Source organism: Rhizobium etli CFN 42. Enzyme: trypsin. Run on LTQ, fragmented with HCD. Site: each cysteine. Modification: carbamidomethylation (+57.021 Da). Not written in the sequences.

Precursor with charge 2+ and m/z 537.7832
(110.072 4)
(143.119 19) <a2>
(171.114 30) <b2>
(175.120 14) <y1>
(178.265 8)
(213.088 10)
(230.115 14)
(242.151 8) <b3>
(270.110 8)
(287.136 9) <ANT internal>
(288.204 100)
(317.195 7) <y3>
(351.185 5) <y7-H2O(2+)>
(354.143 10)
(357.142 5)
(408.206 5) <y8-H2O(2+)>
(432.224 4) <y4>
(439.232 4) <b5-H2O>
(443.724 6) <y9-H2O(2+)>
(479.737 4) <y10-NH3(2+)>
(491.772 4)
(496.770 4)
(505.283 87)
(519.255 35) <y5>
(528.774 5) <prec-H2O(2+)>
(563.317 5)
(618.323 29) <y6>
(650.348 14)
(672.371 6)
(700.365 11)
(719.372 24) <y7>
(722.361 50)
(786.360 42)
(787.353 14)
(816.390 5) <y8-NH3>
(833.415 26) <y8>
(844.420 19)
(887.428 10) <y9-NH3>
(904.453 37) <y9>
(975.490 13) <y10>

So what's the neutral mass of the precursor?
1073.552 Da, i.e. (m/z − 1.00728) × 2.

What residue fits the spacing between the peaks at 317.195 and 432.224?
The match is aspartate (D): gap 115.029, residue mass 115.027.

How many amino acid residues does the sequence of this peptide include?
Number of residues: 11.

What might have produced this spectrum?
VAANTVSDAAR, very high, 99%

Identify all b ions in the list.
b2 and b3.